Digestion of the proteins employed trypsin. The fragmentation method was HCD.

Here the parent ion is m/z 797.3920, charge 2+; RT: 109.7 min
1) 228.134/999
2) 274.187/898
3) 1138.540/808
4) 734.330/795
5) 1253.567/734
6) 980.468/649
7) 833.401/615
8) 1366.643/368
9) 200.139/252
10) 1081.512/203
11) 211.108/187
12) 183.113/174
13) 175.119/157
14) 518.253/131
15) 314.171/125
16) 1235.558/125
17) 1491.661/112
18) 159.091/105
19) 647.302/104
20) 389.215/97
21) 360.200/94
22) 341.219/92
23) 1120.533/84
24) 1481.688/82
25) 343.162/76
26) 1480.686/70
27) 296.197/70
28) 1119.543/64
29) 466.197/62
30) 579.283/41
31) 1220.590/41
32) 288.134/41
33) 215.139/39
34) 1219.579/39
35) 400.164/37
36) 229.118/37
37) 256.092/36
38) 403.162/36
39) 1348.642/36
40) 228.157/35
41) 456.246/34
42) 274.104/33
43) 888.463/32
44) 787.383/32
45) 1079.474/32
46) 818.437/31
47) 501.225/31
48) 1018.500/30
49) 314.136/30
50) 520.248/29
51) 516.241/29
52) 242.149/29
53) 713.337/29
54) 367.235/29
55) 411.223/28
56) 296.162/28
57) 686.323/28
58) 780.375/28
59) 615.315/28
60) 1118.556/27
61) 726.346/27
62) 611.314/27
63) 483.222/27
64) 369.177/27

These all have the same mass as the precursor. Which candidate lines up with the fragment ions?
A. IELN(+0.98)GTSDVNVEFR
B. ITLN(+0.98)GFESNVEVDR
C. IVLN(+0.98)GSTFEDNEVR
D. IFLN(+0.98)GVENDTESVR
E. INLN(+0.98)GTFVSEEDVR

E = INLN(+0.98)GTFVSEEDVR. Match counts for b and y ions: 2 for A, 5 for B, 3 for C, 4 for D and 16 for E.

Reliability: 0.99
Matched peaks: 228.134 is b2 | 274.187 is y2 | 1138.540 is y10 | 734.330 is y6 | 1253.567 is y11 | 980.468 is y8 | 833.401 is y7 | 1366.643 is y12 | 200.139 is a2 | 1081.512 is y9 | 211.108 is b2-NH3 | 175.119 is y1 | 518.253 is y4 | 1235.558 is y11-H2O | 647.302 is y5 | 389.215 is y3 | 341.219 is b3 | 1120.533 is y10-H2O | 1481.688 is y13 13C | 343.162 is internal NLN(+0.98) | 1480.686 is y13 | 229.118 is internal LN(+0.98) | 256.092 is internal N(+0.98)GT-H2O | 1348.642 is y12-H2O | 456.246 is b4 | 274.104 is internal N(+0.98)GT | 501.225 is y4-NH3